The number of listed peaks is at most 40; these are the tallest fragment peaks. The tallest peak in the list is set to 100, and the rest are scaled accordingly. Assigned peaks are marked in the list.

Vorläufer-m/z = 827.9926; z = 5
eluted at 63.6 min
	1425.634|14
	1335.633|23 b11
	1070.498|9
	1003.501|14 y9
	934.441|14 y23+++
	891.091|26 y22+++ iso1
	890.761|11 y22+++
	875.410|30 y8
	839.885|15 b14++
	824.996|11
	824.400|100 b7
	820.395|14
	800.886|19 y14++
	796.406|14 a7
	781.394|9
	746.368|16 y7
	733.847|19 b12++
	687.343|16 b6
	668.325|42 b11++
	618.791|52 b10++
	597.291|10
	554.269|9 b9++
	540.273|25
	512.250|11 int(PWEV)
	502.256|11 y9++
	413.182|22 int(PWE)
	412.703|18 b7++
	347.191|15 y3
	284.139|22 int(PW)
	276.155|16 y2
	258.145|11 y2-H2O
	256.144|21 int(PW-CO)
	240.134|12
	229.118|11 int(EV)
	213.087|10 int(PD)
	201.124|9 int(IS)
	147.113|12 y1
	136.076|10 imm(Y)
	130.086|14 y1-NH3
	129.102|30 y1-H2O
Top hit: [+43.0058]-GTISREHPWEVMPDLYFYRDPEEIEKEEQAAAEK
Probability correct: 90%
Lower-ranked matches: none
Calculated monoisotopic mass: 4134.9269 Da
Error: -0.1 ppm
Measured neutral mass: 4134.927 Da
Order not fixed by the main ion series: G1-E6, P8-W9, P13-D14, L15-D20, P21-E25, E28-A31

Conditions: Sample from Homo sapiens. Conditions of this sample: clinical group: histologically normal; time: fetal; material: ovary; extract: basic reversed-phase peptide fractionation; method: basic reversed-phase fractionation, LTQ Orbitrap Elite; fraction: 22. For digestion, trypsin was used. Spectra were acquired by HCD fragmentation.